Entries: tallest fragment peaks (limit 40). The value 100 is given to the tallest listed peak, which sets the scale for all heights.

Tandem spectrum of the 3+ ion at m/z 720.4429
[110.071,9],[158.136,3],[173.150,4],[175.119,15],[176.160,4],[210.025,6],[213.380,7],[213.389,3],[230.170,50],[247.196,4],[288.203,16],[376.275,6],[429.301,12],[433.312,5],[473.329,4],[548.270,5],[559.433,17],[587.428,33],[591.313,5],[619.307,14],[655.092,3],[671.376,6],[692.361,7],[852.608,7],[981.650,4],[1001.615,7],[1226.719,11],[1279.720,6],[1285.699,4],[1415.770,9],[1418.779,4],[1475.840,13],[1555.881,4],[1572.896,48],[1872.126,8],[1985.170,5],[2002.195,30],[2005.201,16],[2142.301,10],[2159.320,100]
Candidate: (tmt)-K(tmt)PPVTFAEK(tmt)GELR
Chance of being right: 99%
Formula: C91[13C]12H170N21[15N]3O25 | Theoretical neutral mass: 2158.3083 Da | Error: -0.6 ppm | Bond coverage: 6 of 12 | Order not shown by the fragments: P3-V4, F6-E11
Explained peaks:
175.119  y1 +R
288.203  y2 +L
1279.720  y9
1475.840  y11 +PV
1572.896  y12 +P
587.428  b1 +(tmt)-K(tmt)
981.650  b5
1872.126  b11
1555.881  y12-NH3
559.433  a1
2159.320  p
230.170  intact tag

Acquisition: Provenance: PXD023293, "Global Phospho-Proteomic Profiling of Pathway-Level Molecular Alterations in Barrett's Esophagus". organism=Homo sapiens. The sample: material: esophageal biopsy; multiplexed: Barrett's esophagus, paired adjacent normal and non-Barrett's control biopsies. Enzymatic digestion was performed using trypsin. Mass spectrometer used: Q Exactive HF-X. Peaks come from MaxQuant's processed lists, in which most multiply charged fragments are given as 1+.